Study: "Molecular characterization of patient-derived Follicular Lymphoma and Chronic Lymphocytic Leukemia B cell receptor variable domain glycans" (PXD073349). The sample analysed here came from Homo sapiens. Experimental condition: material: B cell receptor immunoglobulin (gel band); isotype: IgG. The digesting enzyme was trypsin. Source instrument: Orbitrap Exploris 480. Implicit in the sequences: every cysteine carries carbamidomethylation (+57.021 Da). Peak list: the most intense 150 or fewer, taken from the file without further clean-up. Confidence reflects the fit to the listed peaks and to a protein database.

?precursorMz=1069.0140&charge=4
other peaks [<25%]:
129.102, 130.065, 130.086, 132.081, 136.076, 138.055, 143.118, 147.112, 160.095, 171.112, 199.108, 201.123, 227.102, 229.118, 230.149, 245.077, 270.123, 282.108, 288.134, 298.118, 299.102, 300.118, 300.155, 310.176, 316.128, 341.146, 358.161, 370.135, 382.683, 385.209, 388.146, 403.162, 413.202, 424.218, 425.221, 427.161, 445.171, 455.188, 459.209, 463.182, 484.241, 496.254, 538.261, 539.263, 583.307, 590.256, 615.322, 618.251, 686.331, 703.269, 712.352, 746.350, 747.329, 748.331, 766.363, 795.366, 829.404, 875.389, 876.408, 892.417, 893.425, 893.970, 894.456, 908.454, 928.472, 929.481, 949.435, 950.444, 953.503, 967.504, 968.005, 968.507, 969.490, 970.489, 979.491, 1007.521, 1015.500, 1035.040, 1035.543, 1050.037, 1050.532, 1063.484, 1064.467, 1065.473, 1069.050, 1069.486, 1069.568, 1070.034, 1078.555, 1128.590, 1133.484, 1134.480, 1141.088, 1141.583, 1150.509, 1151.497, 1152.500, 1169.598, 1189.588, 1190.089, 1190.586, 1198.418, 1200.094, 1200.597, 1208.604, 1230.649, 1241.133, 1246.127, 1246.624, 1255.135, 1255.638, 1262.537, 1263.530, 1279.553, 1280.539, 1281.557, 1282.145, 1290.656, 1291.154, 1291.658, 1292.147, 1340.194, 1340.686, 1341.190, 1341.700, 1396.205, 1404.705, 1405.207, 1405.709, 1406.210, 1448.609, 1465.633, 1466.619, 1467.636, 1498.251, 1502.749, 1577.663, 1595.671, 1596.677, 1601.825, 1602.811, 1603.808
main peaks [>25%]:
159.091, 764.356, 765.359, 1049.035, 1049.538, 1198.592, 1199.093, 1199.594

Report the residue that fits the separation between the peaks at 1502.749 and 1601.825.
Delta = 99.076; match: valine (V) (residue mass 99.068).

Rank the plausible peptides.
1. DELTKNQVSLTCLVKGFYPSDIAVEWESNGQPENNYK (confidence 0.99)

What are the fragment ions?
147.112 → y1 +K
310.176 → y2 +Y
424.218 → y3 +N
538.261 → y4 +N
764.356 → y6 +PE
382.683 → y6 2+
892.417 → y7 +Q
949.435 → y8 +G
1063.484 → y9 +N
1150.509 → y10 +S
1279.553 → y11 +E
1465.633 → y12 +W
245.077 → b2 +DE
358.161 → b3 +L
459.209 → b4 +T
829.404 → b7 +KNQ
928.472 → b8 +V
1015.500 → b9 +S
1128.590 → b10 +L
615.322 → b11 2+ +T
1502.749 → b13 +CL
1601.825 → b14 +V
893.970 → b16 2+ +KG
967.504 → b17 2+ +F
1049.035 → b18 2+ +Y
1141.088 → b20 2+ +PS
1198.592 → b21 2+ +D
1255.135 → b22 2+ +I
1290.656 → b23 2+ +A
1340.194 → b24 2+ +V
1404.705 → b25 2+ +E
129.102 → y1-H2O
130.086 → y1-NH3
746.350 → y6-H2O
747.329 → y6-NH3
875.389 → y7-NH3
1133.484 → y10-NH3
1262.537 → y11-NH3
1448.609 → y12-NH3
686.331 → b12-H2O 2+
1189.588 → b21-H2O 2+
1246.127 → b22-H2O 2+
1282.145 → b23-NH3 2+
143.118 → AV-CO internal
171.112 → AV internal
199.108 → PE-CO internal
201.123 → SL internal
227.102 → PE internal
229.118 → DI internal
230.149 → TK internal
282.108 → PSD-H2O internal
288.134 → EW-CO internal
298.118 → EW-H2O internal
300.118 → PSD internal
300.155 → DIA internal
316.128 → EW internal
341.146 → PEN internal
388.146 → ESNG internal
403.162 → WES internal
413.202 → PSDI internal
427.161 → EWE-H2O internal
445.171 → EWE internal
455.188 → PENN internal
463.182 → YPSD internal
484.241 → PSDIA internal
496.254 → KGFY internal
583.307 → PSDIAV internal
618.251 → PENNY internal
136.076 → imm. Y
159.091 → imm. W
160.095 → imm. W isotope
425.221 → y3 isotope
539.263 → y4 isotope
748.331 → y6-NH3 isotope
765.359 → y6 isotope
766.363 → y6 2nd isotope
893.425 → y7 isotope
929.481 → b8 isotope
950.444 → y8 isotope
968.005 → b17 2+ isotope
968.507 → b17 2+ 2nd isotope
1049.538 → b18 2+ isotope
1050.037 → b18 2+ 2nd isotope
1050.532 → b18 2+ 3rd isotope
1134.480 → y10-NH3 isotope
1141.583 → b20 2+ isotope
1190.089 → b21-H2O 2+ isotope
1190.586 → b21-H2O 2+ 2nd isotope
1199.093 → b21 2+ isotope
1199.594 → b21 2+ 2nd isotope
1200.094 → b21 2+ 3rd isotope
1246.624 → b22-H2O 2+ isotope
1255.638 → b22 2+ isotope
1263.530 → y11-NH3 isotope
1291.154 → b23 2+ isotope
1291.658 → b23 2+ 2nd isotope
1340.686 → b24 2+ isotope
1341.190 → b24 2+ 2nd isotope
1341.700 → b24 2+ 3rd isotope
1405.207 → b25 2+ isotope
1405.709 → b25 2+ 2nd isotope
1406.210 → b25 2+ 3rd isotope

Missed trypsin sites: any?
Yes, 2; the enzyme did not cut after K5 and K15.

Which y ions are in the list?
y1, y2, y3, y4, y6, y7, y8, y9, y10, y11 and y12.

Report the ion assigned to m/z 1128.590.
m/z: 1128.590 | Ion: b10 | Description: the first 10 residues (DELTKNQVSL), charge 1+

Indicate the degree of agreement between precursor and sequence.
-1.2 ppm, based on a calculated m/z of 1069.0153.